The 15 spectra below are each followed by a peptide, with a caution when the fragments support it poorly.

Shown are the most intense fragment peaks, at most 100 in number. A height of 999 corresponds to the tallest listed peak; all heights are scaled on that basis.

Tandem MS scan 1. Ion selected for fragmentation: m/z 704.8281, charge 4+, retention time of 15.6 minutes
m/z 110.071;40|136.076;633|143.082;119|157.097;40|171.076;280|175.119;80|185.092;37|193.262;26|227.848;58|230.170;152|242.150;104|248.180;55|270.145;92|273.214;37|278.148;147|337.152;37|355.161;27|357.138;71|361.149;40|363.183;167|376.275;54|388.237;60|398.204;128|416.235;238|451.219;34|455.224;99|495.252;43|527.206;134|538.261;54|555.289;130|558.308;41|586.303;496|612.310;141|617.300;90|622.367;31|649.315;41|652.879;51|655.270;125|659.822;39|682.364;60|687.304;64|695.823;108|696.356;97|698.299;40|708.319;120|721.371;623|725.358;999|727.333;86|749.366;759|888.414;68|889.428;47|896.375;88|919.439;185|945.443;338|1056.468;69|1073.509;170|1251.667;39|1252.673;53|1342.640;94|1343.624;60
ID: (tmt)-GEP(ox)GYP(ox)GPSGDAGAP(ox)GVQGYP(ox)GP(ox)P(ox)GPR [0.20] or (tmt)-GEP(ox)GYP(ox)GPSGDAGAP(ox)GVQGYP(ox)GPP(ox)GP(ox)R [0.20]
These differ only in where the modification sits.
Peak assignments (first sequence): y1 175.119; y5 555.289; y5^2 278.148; y6 612.310; y7 725.358; y7^2 363.183; y8 888.414; y9 945.443; y10 1073.509; y13 1342.640; b2 416.235; b4 586.303; b5 749.366; b7 919.439; y5-17 538.261; y10-17 1056.468; y15-17^2 727.333; a2 388.237; a4 558.308; a5 721.371; int. P(ox)G-28 143.082; int. GV 157.097; int. P(ox)G 171.076; int. PS 185.092; int. P(ox)GV 270.145; int. P(ox)GPS 355.161; int. PSGD 357.138; int. P(ox)GVQ 398.204; int. P(ox)GVQG 455.224; int. P(ox)GPSGD 527.206; imm(Y) 136.076; whole tag 230.170

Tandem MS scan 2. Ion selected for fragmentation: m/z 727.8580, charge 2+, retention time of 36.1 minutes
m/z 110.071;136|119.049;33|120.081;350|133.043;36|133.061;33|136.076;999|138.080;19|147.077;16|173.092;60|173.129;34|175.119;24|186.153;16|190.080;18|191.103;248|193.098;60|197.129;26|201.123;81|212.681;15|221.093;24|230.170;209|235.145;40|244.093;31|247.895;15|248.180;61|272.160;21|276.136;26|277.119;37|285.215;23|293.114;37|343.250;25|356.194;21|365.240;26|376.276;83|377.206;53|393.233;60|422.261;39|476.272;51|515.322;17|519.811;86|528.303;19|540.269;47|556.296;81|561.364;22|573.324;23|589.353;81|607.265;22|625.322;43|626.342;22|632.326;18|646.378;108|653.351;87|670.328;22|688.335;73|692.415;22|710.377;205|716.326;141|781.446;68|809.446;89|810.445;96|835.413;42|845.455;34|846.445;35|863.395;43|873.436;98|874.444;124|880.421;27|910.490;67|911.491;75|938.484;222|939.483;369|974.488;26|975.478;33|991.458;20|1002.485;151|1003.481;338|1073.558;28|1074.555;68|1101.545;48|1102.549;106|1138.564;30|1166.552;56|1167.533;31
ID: (tmt)-M(ox)YLGYEYVTA [0.99]
Mods: a TMT 6/10/11-plex tag on the N-terminus and oxidation on M1
Residues the ladder does not order: Y7-V8, T9-A10
Peak assignments: y2 191.103; b1 377.206; b2 540.269; b3 653.351; b4 710.377; b5 873.436; b6 1002.485; y2-18 173.092; y3-18 272.160; b2-64 476.272; b3-64 589.353; b4-64 646.378; b6-64 938.484; b7-64 1101.545; a6 974.488; imm(Y) 136.076; whole tag 230.170

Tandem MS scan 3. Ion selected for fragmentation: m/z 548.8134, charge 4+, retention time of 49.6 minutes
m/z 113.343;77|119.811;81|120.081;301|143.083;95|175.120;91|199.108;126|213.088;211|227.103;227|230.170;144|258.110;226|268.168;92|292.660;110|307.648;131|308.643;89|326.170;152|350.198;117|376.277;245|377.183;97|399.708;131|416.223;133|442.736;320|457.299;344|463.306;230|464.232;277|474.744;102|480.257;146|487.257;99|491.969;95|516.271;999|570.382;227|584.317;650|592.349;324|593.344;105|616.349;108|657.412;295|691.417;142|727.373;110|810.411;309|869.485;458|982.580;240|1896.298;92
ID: (tmt)-VQLSPDLLATLPEPASPGR via the M+2 peak [0.99]
Mods: a TMT 6/10/11-plex tag on the N-terminus
Residues the ladder does not order: V1-Q2, P5-D6, L8-L11, P12-E13, S16-G18
Peak assignments: y1 175.120; y4 416.223; y5 487.257; y6 584.317; y6^2 292.660; y8 810.411; b2 457.299; b3 570.382; b4 657.412; b6 869.485; b7 982.580; int. PDL 326.170; whole tag 230.170

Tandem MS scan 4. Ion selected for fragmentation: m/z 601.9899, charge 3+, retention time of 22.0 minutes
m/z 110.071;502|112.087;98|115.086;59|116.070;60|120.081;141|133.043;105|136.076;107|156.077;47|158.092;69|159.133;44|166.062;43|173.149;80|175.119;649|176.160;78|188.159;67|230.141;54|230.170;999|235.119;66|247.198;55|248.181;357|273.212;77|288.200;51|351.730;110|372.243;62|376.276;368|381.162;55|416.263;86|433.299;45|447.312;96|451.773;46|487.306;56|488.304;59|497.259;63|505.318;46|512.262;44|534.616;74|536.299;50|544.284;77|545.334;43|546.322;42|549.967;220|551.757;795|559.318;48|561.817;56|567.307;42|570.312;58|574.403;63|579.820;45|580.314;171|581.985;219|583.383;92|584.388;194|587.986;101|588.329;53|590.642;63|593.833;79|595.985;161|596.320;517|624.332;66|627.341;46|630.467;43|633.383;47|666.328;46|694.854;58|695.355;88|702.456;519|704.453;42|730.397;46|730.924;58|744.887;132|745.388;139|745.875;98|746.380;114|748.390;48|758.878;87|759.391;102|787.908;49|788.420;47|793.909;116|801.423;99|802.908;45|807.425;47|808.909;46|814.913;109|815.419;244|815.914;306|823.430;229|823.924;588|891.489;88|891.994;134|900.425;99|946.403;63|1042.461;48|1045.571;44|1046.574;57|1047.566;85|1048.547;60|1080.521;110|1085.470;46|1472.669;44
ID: unidentified

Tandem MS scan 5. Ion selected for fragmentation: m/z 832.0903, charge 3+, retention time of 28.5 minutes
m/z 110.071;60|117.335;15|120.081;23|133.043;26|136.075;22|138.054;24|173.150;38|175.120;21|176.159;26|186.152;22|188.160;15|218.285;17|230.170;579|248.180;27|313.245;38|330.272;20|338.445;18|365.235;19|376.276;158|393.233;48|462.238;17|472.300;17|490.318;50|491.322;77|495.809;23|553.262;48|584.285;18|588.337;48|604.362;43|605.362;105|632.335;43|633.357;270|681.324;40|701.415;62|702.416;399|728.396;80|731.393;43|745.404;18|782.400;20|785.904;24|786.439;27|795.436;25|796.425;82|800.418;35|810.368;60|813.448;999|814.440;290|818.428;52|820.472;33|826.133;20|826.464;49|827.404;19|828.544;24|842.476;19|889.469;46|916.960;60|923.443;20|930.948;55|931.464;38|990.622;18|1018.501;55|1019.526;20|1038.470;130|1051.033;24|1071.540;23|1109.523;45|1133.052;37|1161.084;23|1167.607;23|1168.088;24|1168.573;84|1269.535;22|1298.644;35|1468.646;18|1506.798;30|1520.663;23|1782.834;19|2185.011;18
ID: (tmt)-YC(cam)QELDAC(cam)SFK(tmt)PC(cam)K(tmt) via the M+1 peak [0.99]
Mods: a TMT 6/10/11-plex tag on the N-terminus, carbamidomethylation on C2, carbamidomethylation on C8, a TMT 6/10/11-plex tag on K11, carbamidomethylation on C13 and a TMT 6/10/11-plex tag on K14
Residues the ladder does not order: S9-F10, P12-C13
Peak assignments: y1 376.276; y3 633.357; y4 990.622; y4^2 495.809; y8^2 728.396; y9^2 785.904; y13^2 1051.033; b1 393.233; b2 553.262; b3 681.324; b4 810.368; b5 923.443; b6 1038.470; b7 1109.523; b8 1269.535; b11^2 930.948; a1 365.235; imm(F) 120.081; imm(C(cam)) 133.043; imm(Y) 136.075; whole tag 230.170

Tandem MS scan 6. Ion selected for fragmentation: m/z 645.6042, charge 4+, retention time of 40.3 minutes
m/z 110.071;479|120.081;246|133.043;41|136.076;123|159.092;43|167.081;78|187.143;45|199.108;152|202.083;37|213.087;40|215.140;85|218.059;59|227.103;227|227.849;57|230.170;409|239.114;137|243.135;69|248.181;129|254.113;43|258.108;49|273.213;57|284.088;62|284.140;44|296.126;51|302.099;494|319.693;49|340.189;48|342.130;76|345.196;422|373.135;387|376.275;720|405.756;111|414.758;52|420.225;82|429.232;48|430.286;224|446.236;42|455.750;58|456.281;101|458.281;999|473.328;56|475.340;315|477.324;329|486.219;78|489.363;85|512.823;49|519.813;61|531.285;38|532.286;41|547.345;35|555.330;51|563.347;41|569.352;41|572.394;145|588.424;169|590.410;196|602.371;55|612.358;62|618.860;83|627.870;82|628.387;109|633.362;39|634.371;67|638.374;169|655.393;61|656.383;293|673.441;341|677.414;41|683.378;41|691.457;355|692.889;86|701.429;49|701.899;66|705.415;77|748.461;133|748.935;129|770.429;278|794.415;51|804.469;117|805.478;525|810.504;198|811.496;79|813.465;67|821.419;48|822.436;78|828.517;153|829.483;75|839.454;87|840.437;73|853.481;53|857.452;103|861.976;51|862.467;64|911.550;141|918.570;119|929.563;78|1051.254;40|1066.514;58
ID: unknown

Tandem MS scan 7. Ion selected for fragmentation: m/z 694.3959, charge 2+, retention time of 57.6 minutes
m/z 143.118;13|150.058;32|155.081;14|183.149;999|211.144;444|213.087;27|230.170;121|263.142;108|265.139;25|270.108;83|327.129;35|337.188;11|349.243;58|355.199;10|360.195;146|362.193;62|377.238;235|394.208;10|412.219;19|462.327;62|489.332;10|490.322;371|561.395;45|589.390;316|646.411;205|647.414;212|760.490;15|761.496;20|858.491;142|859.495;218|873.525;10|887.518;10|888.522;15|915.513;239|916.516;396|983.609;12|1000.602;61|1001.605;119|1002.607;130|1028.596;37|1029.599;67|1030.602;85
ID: (tmt)-FLVGPDGIPIM [0.99]
Mods: a TMT 6/10/11-plex tag on the N-terminus
Residues the ladder does not order: P5-D6
Peak assignments: y1 150.058; y2 263.142; y3 360.195; b1 377.238; b2 490.322; b3 589.390; b4 646.411; b6 858.491; b7 915.513; b8 1028.596; a1 349.243; a2 462.327; a3 561.395; a7 887.518; a8 1000.602; int. GPD 270.108; int. GPDG 327.129; whole tag 230.170

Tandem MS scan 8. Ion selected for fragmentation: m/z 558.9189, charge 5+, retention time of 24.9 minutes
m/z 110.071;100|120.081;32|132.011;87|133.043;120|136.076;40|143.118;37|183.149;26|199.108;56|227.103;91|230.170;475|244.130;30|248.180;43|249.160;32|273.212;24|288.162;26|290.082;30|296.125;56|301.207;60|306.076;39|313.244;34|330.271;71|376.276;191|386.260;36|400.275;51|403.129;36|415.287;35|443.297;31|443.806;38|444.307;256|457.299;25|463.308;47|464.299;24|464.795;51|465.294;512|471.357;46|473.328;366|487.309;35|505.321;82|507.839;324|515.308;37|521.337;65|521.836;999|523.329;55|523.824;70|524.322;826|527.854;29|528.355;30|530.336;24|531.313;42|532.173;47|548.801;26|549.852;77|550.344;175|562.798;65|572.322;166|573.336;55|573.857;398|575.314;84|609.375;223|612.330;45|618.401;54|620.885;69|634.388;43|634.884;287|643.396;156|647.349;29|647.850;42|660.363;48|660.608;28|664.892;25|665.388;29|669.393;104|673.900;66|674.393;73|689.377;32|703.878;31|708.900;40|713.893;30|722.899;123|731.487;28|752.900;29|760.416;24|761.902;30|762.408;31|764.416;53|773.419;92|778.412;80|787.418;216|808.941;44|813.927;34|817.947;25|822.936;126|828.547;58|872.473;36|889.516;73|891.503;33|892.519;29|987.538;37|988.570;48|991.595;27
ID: (tmt)-AVGDK(tmt)LP(ox)EC(cam)EAVC(cam)GK(tmt)PK(tmt) [0.70]
Peak assignments: y1 376.276; y2 473.328; y4^2 444.307; y5^2 524.322; y6^2 573.857; y7^2 609.375; y8^2 673.900; b1 301.207; b2 400.275; b3 457.299; b4 572.322; b5^2 465.294; b6^2 521.836; b9^2 722.899; b10^2 787.418; b11^2 822.936; b12^2 872.473; b15^3 773.419; y8-18^2 664.892; y8-17^2 665.388; b9-18^2 713.893; b10-18^2 778.412; b11-18^2 813.927; a1 273.212; int. EC(cam) 290.082; int. P(ox)EC(cam) 403.129; int. GK(tmt) 415.287; int. P(ox)EC(cam)E 532.173; int. C(cam)GK(tmt) 575.314; int. GDK(tmt)L 643.396; imm(C(cam)) 133.043; whole tag 230.170

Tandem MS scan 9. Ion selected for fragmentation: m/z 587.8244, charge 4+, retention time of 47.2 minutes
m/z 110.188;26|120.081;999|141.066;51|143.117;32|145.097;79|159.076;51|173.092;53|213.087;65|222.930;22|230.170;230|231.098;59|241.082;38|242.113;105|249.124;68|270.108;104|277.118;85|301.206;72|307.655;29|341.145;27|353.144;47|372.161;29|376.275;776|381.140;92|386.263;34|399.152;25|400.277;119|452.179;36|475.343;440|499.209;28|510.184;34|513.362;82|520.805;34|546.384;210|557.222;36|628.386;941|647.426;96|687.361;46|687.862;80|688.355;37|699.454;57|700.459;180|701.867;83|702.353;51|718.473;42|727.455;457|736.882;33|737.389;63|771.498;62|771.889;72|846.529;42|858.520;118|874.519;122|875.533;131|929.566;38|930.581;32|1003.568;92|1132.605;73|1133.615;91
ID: no confident match

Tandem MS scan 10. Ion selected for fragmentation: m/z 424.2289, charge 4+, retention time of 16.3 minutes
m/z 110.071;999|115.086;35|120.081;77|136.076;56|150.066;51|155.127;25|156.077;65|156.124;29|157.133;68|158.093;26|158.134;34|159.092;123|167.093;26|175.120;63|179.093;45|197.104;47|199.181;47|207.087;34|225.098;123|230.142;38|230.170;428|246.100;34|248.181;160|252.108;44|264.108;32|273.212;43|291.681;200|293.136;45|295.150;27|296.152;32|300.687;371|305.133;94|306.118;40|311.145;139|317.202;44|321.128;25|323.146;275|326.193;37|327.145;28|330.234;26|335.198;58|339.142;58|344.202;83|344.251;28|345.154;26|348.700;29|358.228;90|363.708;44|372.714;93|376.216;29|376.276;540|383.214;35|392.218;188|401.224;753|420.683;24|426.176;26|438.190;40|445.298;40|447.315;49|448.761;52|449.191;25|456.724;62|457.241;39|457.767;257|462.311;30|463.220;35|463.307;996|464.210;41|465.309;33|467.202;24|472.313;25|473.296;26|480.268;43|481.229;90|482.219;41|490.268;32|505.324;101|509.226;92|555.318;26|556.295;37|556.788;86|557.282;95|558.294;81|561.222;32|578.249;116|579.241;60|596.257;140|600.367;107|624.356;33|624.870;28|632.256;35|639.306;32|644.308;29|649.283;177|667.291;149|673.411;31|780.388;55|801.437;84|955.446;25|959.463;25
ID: ANHWSAIIGGSHSK(tmt) [0.99]
Mods: a TMT 6/10/11-plex tag on K14
Residues the ladder does not order: A1-H3
Peak assignments: y1 376.276; y2 463.307; y3 600.367; y3^2 300.687; y4^2 344.202; y5^2 372.714; y6 801.437; y6^2 401.224; y7^2 457.767; b3 323.146; b4 509.226; b5 596.257; b6 667.291; y2-18 445.298; y3-18^2 291.681; y4-18^2 335.198; y5-18^2 363.708; y6-18^2 392.218; y7-18^2 448.761; b3-18 305.133; b3-17 306.118; b5-18 578.249; b6-18 649.283; a2 158.093; a3 295.150; a4 481.229; int. SH-28 197.104; int. SH-18 207.087; int. SH 225.098; int. NH 252.108; int. WSA-18 327.145; int. GGSH 339.142; int. WSA 345.154; int. NHW 438.190; imm(H) 110.071; imm(W) 159.092; whole tag 230.170

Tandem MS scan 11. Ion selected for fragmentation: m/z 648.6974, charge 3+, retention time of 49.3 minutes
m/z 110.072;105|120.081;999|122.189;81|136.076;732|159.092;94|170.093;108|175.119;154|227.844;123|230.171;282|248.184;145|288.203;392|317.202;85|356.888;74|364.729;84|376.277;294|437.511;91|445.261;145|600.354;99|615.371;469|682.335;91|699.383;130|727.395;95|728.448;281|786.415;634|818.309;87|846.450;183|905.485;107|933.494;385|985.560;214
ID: (tmt)-SQLGLQELFQAPDLR [0.99]
Mods: a TMT 6/10/11-plex tag on the N-terminus
Residues the ladder does not order: L3-G4, Q6-E7, Q10-D13
Peak assignments: y1 175.119; y2 288.203; y6 699.383; y7 846.450; b1 317.202; b2 445.261; b4 615.371; b5 728.448; b7 985.560; imm(F) 120.081; whole tag 230.171

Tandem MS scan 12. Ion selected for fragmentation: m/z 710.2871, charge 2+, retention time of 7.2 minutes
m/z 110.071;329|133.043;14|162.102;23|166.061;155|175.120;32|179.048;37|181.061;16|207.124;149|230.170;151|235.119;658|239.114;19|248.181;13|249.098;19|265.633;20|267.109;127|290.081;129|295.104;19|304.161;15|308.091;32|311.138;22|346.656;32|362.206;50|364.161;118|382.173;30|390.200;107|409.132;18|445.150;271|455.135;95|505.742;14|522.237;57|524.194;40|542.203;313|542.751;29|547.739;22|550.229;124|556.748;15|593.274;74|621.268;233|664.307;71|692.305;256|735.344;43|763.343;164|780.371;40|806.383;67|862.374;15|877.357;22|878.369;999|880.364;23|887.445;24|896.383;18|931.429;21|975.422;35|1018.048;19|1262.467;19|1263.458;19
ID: (tmt)-C(cam)C(cam)AAADPHEC(cam) [0.99]
Mods: a TMT 6/10/11-plex tag on the N-terminus, carbamidomethylation on C1, carbamidomethylation on C2 and carbamidomethylation on C10
Residues the ladder does not order: none
Peak assignments: y1 179.048; y2 308.091; y3 445.150; y4 542.203; b1 390.200; b2 550.229; b3 621.268; b4 692.305; b5 763.343; b6 878.369; b7 975.422; b8^2 556.748; y2-18 290.081; y4-18 524.194; b8-18^2 547.739; a1 362.206; a2 522.237; a3 593.274; a4 664.307; a5 735.344; int. PH-28 207.124; int. PH 235.119; int. HE-28 239.114; int. HE-18 249.098; int. HE 267.109; int. PHE 364.161; imm(H) 110.071; imm(C(cam)) 133.043; whole tag 230.170

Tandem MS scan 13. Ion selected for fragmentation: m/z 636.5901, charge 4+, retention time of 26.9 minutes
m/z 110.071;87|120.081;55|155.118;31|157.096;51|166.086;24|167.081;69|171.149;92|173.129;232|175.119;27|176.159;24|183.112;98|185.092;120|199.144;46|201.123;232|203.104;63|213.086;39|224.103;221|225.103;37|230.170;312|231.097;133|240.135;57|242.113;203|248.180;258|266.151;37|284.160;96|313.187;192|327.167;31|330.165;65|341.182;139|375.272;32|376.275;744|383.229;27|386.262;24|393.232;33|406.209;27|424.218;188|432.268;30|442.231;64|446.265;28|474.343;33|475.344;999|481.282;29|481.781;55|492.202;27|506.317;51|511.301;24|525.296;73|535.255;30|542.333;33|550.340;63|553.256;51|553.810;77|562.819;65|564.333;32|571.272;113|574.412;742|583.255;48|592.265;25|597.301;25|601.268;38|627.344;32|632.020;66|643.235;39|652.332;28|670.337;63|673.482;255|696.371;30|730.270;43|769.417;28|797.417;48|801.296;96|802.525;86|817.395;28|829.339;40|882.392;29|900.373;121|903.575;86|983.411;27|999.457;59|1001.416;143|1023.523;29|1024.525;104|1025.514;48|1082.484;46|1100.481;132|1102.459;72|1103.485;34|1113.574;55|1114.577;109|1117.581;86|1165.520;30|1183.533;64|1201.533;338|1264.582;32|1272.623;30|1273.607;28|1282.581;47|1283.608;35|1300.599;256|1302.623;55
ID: VTTVASHTSDSDVPSGVTEVVVK(tmt) [0.99]
Mods: a TMT 6/10/11-plex tag on K23
Residues the ladder does not order: V1-T2, T3-H7, S9-D12, P14-V17
Peak assignments: y1 376.275; y2 475.344; y3 574.412; y4 673.482; y5 802.525; y6 903.575; b2 201.123; b7 696.371; b8 797.417; b12 1201.533; b12^2 601.268; b13 1300.599; b2-18 183.112; b3-18 284.160; b4-18 383.229; b12-18 1183.533; b12-18^2 592.265; b13-18 1282.581; a2 173.129; a8 769.417; int. GV 157.096; int. PS-18 167.081; int. VV-28 171.149; int. PS 185.092; int. VV 199.144; int. TT 203.104; int. TE-18 213.086; int. PSG-18 224.103; int. TE 231.097; int. PSG 242.113; int. VTE 330.165; int. VPSG 341.182; int. PSGVT 442.231; int. PSGVTE 571.272; imm(H) 110.071; whole tag 230.170

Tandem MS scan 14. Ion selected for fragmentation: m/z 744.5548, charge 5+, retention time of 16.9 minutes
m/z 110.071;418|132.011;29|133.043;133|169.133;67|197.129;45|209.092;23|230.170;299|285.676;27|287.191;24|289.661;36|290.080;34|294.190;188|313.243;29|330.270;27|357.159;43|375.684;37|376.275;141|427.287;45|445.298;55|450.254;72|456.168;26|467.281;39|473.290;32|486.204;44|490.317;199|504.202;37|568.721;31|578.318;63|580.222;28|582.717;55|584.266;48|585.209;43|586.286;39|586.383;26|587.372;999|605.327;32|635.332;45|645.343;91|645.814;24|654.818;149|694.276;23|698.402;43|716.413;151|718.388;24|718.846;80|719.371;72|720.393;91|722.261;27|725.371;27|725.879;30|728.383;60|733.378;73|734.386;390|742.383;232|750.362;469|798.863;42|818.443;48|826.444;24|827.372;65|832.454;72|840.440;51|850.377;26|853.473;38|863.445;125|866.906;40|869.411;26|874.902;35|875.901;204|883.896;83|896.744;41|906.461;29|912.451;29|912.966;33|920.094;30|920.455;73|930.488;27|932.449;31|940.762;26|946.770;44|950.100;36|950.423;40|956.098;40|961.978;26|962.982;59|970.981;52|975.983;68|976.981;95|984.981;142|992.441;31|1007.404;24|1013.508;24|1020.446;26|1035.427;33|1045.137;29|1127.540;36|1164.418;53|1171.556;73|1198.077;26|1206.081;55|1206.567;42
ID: (tmt)-GYQGDLC(cam)SK(tmt)P(ox)VC(cam)EPGC(cam)GAHGTC(cam)HEPNK(tmt) [0.50] or (tmt)-GYQGDLC(cam)SK(tmt)PVC(cam)EP(ox)GC(cam)GAHGTC(cam)HEPNK(tmt) [0.20]
These differ only in where the modification sits.
Peak assignments (first sequence): y1 376.275; y2 490.317; y3 587.372; y3^2 294.190; y4 716.413; y5 853.473; y6 1013.508; y8^2 586.286; y9^2 654.818; y11^2 718.846; y12^2 798.863; y13^2 827.372; y14^2 875.901; y14^3 584.266; y16^2 1020.446; b1 287.191; b2 450.254; b3 578.318; b4 635.332; b5 750.362; b6 863.445; b9^2 734.386; b11^2 840.440; b12^2 920.455; b13^2 984.981; b22^3 956.098; y2-17 473.290; y3-17^2 285.676; y4-18 698.402; y9-18^2 645.814; y14-18^2 866.906; b9-17^2 725.879; b13-18^2 975.983; int. C(cam)E 290.080; int. SK(tmt)-18 427.287; int. SK(tmt) 445.298; int. HGTC(cam) 456.168; int. VC(cam)EP 486.204; int. C(cam)SK(tmt) 605.327; imm(H) 110.071; imm(C(cam)) 133.043; whole tag 230.170

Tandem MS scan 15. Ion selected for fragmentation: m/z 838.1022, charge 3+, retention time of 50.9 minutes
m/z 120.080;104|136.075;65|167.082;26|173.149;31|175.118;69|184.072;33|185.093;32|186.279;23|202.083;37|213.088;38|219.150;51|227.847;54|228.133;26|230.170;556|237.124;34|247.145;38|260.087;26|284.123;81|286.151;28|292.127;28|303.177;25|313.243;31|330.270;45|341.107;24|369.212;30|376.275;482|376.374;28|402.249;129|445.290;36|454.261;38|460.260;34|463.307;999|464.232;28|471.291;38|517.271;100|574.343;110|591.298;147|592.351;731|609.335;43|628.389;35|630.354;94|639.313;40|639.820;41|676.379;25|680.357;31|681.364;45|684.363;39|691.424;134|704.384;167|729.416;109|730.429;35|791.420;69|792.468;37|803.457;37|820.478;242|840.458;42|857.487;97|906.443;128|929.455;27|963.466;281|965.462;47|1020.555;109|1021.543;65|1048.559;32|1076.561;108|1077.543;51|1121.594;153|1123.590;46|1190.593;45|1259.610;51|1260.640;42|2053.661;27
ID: (tmt)-ETMLSDGLNSLTYQVLDVQR via the M+1 peak [0.99]
Mods: a TMT 6/10/11-plex tag on the N-terminus
Residues the ladder does not order: E1-T2, S10-L11
Peak assignments: y1 175.118; y2 303.177; y3 402.249; y4 517.271; y5 630.354; y6 729.416; y7 857.487; y8 1020.555; y9 1121.594; b2 460.260; b3 591.298; b4 704.384; b5 791.420; b6 906.443; b7 963.466; b8 1076.561; b9 1190.593; y2-17 286.151; y7-17 840.458; y10-17^2 609.335; b10-18 1259.610; a8 1048.559; int. SDG 260.087; imm(Y) 136.075; whole tag 230.170

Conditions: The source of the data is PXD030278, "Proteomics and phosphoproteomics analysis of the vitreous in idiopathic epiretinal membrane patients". The sample was prepared from Homo sapiens. The study characterizes the vitreous proteome and phosphoproteome of patients with idiopathic epiretinal membrane, compared with patients with idiopathic macular hole as controls, to find fibrosis-related biomarkers and therapeutic targets. Samples were TMT-labelled and pooled, with parallel reaction monitoring used for verification. Vitreous lysed with protease and phosphatase inhibitors, acetone-precipitated, trypsin-digested, TMT-labelled, high-pH RP fractionated into 9 fractions, IMAC phosphopeptide enrichment; nanoLC-MS/MS on Orbitrap Exploris 480 with FAIMS, DDA HCD. The sample: material: vitreous humor. The protein sample was treated with trypsin for digestion. Mass spectrometer: Orbitrap Exploris 480. Fragmentation method: HCD.